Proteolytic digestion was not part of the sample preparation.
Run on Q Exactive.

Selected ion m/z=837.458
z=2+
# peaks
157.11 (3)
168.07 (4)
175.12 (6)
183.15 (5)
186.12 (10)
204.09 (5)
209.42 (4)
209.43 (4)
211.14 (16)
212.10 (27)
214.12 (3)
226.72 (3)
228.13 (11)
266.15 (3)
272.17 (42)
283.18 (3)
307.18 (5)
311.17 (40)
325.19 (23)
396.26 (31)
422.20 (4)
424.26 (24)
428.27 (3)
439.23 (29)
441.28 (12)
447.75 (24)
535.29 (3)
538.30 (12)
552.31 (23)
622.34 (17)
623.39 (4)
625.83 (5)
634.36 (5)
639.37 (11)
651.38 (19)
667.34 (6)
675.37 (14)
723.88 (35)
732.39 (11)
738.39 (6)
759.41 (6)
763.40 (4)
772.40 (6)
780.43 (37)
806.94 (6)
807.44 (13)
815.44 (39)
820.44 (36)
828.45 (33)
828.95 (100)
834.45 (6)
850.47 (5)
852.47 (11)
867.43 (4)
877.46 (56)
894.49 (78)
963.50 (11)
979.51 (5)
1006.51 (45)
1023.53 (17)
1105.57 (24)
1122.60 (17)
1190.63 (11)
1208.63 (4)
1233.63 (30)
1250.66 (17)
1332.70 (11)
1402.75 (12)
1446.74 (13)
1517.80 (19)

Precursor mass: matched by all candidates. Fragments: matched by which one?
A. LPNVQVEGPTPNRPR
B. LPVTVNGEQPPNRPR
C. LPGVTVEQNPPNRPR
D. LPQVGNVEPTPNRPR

A = LPNVQVEGPTPNRPR. b and y ion matches: 19 for A, 7 for B, 8 for C and 7 for D.

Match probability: 99%
Fragment assignments: y1 +R (175.12), y2 +P (272.17), y3 +R (428.27), y5 +PN (639.37), y8 +GPT (894.49), y8(2+) (447.75), y9 +E (1023.53), y10 +V (1122.60), y11 +Q (1250.66), y11(2+) (625.83), y12(2+) +V (675.37), y13(2+) +N (732.39), b2 +LP (211.14), b3 +N (325.19), b4 +V (424.26), b5 +Q (552.31), b6 +V (651.38), b7 +E (780.43), b13 (1402.75), y1-H2O (157.11), y5-NH3 (622.34), y7-NH3 (820.44), y8-NH3 (877.46), y9-NH3 (1006.51), y10-NH3 (1105.57), y11-NH3 (1233.63), y12-NH3 (1332.70), y13-NH3 (1446.74), y13-NH3(2+) (723.88), y14-NH3(2+) (772.40), b3-H2O (307.18), b5-NH3 (535.29), b6-NH3 (634.36), b7-NH3 (763.40), a2 (183.15), a4 (396.26), a6 (623.39), precursor-H2O(2+) (828.45), precursor-NH3(2+) (828.95), int NV-CO (186.12), int PN (212.10), int NV (214.12), int VQ (228.13), int PNV (311.17), int PNVQ (439.23), int PNVQV (538.30), int PNVQVE (667.34)